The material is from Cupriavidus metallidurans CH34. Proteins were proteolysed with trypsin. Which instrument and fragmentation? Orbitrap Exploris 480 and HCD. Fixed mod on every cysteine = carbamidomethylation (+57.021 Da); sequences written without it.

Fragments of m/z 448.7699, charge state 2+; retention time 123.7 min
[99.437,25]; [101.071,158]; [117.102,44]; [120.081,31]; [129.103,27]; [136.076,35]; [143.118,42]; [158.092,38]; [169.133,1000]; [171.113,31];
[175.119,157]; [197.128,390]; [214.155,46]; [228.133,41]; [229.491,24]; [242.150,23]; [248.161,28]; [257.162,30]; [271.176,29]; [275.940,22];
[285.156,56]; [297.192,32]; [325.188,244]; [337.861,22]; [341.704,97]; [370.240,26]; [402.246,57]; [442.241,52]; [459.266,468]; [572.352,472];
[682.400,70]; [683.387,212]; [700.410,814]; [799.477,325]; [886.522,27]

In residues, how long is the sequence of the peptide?
9 amino acid residues.

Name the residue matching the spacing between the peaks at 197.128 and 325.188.
The gap is 128.060, which matches glutamine (Q), residue mass 128.059.

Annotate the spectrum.
ion	m/z
y1 +R	175.119
y4 +GGI	402.246
y5 +G	459.266
y6 +L	572.352
y7 +Q	700.410
y8 +V	799.477
b2 +PV	197.128
b3 +Q	325.188
y1-NH3	158.092
y2-NH3	271.176
y5-NH3	442.241
y7-NH3	683.387
a2	169.133
a3	297.192
LG-CO internal	143.118
LG internal	171.113
QL-CO internal	214.155
VQ internal	228.133
QL internal	242.150
LGGG internal	285.156
imm Q	101.071

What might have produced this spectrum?
PVQLGGGIR (confidence 99%)

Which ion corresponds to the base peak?
It is a2 at m/z 169.133: the first 2 residues (PV), charge 1+, minus CO.